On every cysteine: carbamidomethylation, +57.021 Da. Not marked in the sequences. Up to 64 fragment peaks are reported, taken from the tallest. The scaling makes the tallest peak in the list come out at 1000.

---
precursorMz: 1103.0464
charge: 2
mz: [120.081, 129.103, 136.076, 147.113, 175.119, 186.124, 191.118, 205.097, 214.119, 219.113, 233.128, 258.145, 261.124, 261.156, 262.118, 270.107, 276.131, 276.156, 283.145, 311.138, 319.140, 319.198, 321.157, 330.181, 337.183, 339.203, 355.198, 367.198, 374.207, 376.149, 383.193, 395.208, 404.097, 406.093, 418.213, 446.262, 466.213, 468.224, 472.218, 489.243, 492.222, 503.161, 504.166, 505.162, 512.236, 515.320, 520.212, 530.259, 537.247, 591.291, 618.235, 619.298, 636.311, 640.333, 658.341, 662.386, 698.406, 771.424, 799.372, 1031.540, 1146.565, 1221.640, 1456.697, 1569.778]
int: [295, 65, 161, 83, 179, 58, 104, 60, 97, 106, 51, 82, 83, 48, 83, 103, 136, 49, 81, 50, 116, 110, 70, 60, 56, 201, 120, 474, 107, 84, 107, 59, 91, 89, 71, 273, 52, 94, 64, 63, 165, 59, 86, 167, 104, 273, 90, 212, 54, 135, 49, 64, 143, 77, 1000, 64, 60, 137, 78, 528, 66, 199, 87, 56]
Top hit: AFGFNVIFYDPYLPDGIEK [99%]
Elemental formula: C108H149N21O29
Precursor mass error: -2.2 ppm
Cleavages seen: 12 of 18
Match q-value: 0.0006
Observed mass: 2204.078 Da
Residues the ladder does not order: A1-F2, F4-N5, F8-Y9, P11-Y12, P14-D15, G16-I17
Labelled peaks: 120.081 Imm-F, 129.103 y1-H2O+, 136.076 Imm-Y, 147.113 y1+, 186.124 internal NV-CO, 191.118 a2+, 205.097 internal FG, 214.119 internal NV, 219.113 b2+, 233.128 internal PY-CO, 258.145 y2-H2O+, 261.124 internal PY, 262.118 internal FN, 270.107 internal PDG, 276.131 b3+, 276.156 y2+, 283.145 internal FY-CO, 311.138 internal FY, 319.140 internal GFN, 374.207 internal PYL, 376.149 internal YDP, 383.193 internal LPDG, 446.262 y4+, 512.236 internal PDGIE, 520.212 b5-NH3+, 537.247 b5+, 636.311 b6+, 640.333 y6-H2O+, 658.341 y6+, 771.424 y7+, 1031.540 y9+, 1146.565 y10+, 1456.697 y12+, 1569.778 y13+

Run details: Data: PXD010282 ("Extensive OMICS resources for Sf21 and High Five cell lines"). Species in the dataset: Spodoptera frugiperda and Trichoplusia ni. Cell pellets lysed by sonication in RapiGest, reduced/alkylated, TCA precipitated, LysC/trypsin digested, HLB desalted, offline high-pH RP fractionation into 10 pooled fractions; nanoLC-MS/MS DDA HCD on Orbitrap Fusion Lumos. Experimental condition: strain: Sf21; material: cells; extract: tryptic peptides, high pH reversed-phase prefractionated; method: MaxQuant Andromeda peak list, HCD FTMS. Proteolysis was carried out with trypsin. Fragments with a clear isotope pattern were recalculated as singly charged ions.